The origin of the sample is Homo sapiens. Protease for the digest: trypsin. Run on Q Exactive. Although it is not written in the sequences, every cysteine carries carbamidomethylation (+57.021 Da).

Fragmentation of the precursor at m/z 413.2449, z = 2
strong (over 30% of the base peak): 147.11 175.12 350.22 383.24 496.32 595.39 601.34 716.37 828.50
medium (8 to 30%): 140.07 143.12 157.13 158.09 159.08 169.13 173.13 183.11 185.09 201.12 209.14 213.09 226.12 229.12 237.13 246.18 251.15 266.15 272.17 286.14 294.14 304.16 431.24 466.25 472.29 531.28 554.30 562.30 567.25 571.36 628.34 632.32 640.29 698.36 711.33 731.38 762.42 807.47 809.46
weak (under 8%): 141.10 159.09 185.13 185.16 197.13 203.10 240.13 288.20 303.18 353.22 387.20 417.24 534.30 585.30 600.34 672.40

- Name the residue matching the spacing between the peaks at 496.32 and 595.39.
  The match is valine (V): gap 99.07, residue mass 99.07.

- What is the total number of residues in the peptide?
  Residue count: 7.

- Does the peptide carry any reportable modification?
  No reportable modification.

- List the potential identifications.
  {"ETVIHVK": "99%"}

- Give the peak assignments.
  147.11 y1+ | 203.10 a2+ | 213.09 b2-H2O+ | 246.18 y2+ | 350.22 int. VIH | 383.24 y3+ | 496.32 y4+ | 562.30 b5-H2O+ | 595.39 y5+

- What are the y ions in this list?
  y1, y2, y3, y4 and y5.